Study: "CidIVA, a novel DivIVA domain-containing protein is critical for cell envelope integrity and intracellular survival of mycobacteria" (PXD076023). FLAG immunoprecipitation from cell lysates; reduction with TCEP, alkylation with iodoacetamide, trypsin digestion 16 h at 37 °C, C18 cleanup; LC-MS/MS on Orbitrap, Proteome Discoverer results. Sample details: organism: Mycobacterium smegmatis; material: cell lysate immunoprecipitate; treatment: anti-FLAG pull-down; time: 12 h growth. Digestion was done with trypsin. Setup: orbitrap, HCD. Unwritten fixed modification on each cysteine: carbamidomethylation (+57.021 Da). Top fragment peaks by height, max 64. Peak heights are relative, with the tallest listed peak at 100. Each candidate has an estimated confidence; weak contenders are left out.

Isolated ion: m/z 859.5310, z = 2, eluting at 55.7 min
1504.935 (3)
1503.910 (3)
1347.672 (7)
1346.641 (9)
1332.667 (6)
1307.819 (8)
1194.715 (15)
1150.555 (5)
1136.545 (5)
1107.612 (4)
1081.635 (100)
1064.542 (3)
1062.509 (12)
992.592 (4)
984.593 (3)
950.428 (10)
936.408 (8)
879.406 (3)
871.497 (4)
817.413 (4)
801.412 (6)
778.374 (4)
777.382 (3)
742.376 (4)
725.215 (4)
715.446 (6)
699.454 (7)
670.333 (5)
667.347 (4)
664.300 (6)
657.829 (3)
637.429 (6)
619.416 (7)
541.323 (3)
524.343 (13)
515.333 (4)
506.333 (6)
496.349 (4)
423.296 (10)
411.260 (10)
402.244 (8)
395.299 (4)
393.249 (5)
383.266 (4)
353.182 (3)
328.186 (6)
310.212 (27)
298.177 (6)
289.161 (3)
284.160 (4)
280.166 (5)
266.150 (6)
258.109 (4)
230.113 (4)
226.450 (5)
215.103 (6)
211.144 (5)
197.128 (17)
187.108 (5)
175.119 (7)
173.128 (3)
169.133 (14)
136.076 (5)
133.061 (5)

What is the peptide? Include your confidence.
LTPVLIPLGDGLLAAVR (99%)

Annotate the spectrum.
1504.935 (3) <n/a>
1503.910 (3) <y(15)>
1347.672 (7) <n/a>
1346.641 (9) <n/a>
1332.667 (6) <n/a>
1307.819 (8) <y(13)>
1194.715 (15) <y(12)>
1150.555 (5) <n/a>
1136.545 (5) <n/a>
1107.612 (4) <n/a>
1081.635 (100) <y(11)>
1064.542 (3) <n/a>
1062.509 (12) <n/a>
992.592 (4) <n/a>
984.593 (3) <y(10)>
950.428 (10) <n/a>
936.408 (8) <n/a>
879.406 (3) <n/a>
871.497 (4) <y(9)>
817.413 (4) <n/a>
801.412 (6) <n/a>
778.374 (4) <n/a>
777.382 (3) <n/a>
742.376 (4) <n/a>
725.215 (4) <n/a>
715.446 (6) <n/a>
699.454 (7) <y(7)>
670.333 (5) <n/a>
667.347 (4) <n/a>
664.300 (6) <n/a>
657.829 (3) <n/a>
637.429 (6) <b(6)>
619.416 (7) <b(6)-18>
541.323 (3) <y(11)^2+>
524.343 (13) <b(5)>
515.333 (4) <n/a>
506.333 (6) <b(5)-18>
496.349 (4) <a(5)>
423.296 (10) <PVLI internal>
411.260 (10) <b(4)>
402.244 (8) <n/a>
395.299 (4) <n/a>
393.249 (5) <b(4)-18>
383.266 (4) <a(4)>
353.182 (3) <n/a>
328.186 (6) <n/a>
310.212 (27) <PVL internal>
298.177 (6) <TPV internal>
289.161 (3) <n/a>
284.160 (4) <n/a>
280.166 (5) <TPV-18 internal>
266.150 (6) <n/a>
258.109 (4) <n/a>
230.113 (4) <n/a>
226.450 (5) <n/a>
215.103 (6) <n/a>
211.144 (5) <IP internal>
197.128 (17) <b(2)-18>
187.108 (5) <n/a>
175.119 (7) <y(1)>
173.128 (3) <n/a>
169.133 (14) <n/a>
136.076 (5) <n/a>
133.061 (5) <n/a>
Probable co-eluting peptide: EQIAATAGISAGDQSIGDLIAEAMDK, charge 3, m/z 859.09; its peaks: 258.109 is b(2); 664.300 is y(6); 742.376 is b(8); 777.382 is y(7); 1062.509 is y(10)